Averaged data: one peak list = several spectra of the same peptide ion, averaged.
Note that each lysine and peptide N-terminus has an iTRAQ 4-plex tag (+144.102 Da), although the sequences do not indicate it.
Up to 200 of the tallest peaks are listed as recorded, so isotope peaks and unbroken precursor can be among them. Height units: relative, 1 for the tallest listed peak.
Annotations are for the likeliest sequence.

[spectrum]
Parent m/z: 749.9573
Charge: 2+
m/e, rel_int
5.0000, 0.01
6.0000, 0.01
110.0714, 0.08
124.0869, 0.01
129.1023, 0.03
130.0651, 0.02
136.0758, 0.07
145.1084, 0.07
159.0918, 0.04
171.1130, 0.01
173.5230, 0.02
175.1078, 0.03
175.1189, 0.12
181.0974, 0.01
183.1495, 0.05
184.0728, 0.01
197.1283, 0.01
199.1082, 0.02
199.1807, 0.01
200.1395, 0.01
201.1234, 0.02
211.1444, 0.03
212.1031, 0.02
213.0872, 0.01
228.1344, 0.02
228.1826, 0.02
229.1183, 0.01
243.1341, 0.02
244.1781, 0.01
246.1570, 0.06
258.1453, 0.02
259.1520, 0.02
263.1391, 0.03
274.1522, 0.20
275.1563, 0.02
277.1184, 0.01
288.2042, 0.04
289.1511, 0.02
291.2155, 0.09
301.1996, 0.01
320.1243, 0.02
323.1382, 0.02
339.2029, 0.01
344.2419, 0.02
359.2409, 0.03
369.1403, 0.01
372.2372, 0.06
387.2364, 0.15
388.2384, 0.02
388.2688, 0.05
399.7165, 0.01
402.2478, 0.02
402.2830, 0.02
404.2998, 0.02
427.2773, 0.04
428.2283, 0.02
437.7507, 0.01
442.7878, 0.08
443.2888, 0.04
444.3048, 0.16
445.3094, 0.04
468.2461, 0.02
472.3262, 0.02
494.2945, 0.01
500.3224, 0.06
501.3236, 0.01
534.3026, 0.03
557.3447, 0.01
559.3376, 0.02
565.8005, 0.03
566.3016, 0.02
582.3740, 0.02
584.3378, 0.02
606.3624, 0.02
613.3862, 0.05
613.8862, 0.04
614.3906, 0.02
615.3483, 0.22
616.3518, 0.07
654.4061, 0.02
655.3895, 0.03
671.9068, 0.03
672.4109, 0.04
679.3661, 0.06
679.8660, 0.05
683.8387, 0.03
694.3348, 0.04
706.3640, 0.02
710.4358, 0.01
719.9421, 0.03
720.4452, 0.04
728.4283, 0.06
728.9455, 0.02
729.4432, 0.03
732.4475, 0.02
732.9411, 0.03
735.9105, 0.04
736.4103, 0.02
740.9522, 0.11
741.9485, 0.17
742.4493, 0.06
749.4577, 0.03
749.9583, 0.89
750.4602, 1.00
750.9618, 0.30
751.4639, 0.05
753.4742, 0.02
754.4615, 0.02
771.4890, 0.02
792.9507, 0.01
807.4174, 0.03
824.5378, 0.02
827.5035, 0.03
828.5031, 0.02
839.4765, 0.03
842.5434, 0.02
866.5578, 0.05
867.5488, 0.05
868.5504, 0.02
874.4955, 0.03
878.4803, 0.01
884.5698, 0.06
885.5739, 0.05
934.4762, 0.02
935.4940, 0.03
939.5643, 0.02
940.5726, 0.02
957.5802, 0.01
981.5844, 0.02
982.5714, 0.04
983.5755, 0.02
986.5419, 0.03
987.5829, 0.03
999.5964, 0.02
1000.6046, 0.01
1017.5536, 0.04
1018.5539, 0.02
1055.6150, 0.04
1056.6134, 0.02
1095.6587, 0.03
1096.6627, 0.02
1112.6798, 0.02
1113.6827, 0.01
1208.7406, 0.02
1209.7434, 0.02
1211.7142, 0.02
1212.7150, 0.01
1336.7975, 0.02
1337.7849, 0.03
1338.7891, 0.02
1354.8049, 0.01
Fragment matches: 145.1084 -> intact tag, 175.1189 -> y(1), 201.1234 -> internal ID-CO, 229.1183 -> internal ID, 246.1570 -> a(1), 274.1522 -> b(1), 275.1563 -> b(1) 13C, 288.2042 -> y(2), 359.2409 -> a(2), 387.2364 -> b(2), 388.2384 -> b(2) 13C, 427.2773 -> y(3)-NH3, 442.7878 -> y(7)++, 443.2888 -> y(7)++ 13C, 444.3048 -> y(3), 445.3094 -> y(3) 13C, 472.3262 -> a(3), 500.3224 -> b(3), 501.3236 -> b(3) 13C, 559.3376 -> y(4), 606.3624 -> b(9)++, 613.3862 -> y(10)++, 613.8862 -> y(10)++ 13C, 614.3906 -> y(10)++ 13C2, 615.3483 -> b(4), 616.3518 -> b(4) 13C, 654.4061 -> y(5)-H2O, 655.3895 -> y(5)-NH3, 672.4109 -> y(5), 728.4283 -> b(5), 729.4432 -> b(5) 13C, 740.9522 -> p-H2O++, 749.9583 -> p++, 750.4602 -> p++ 13C, 750.9618 -> p++ 13C2, 751.4639 -> p++ 13C3, 753.4742 -> y(6)-H2O, 754.4615 -> y(6)-NH3, 771.4890 -> y(6), 827.5035 -> b(6), 828.5031 -> b(6) 13C, 866.5578 -> y(7)-H2O, 867.5488 -> y(7)-NH3, 868.5504 -> y(7)-NH3 13C, 884.5698 -> y(7), 885.5739 -> y(7) 13C, 981.5844 -> y(8)-H2O, 982.5714 -> y(8)-NH3, 983.5755 -> y(8)-NH3 13C, 999.5964 -> y(8), 1000.6046 -> y(8) 13C, 1055.6150 -> b(8), 1056.6134 -> b(8) 13C, 1095.6587 -> y(9)-NH3, 1096.6627 -> y(9)-NH3 13C, 1112.6798 -> y(9), 1113.6827 -> y(9) 13C, 1208.7406 -> y(10)-NH3, 1209.7434 -> y(10)-NH3 13C, 1211.7142 -> b(9), 1212.7150 -> b(9) 13C
Peptide: EIIDLVLDRIR (99%)
Mods: only the fixed ones
Monoisotopic mass: 1497.9001 Da

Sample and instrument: Sample from Plasmodium falciparum. Note that fragmentation was by HCD.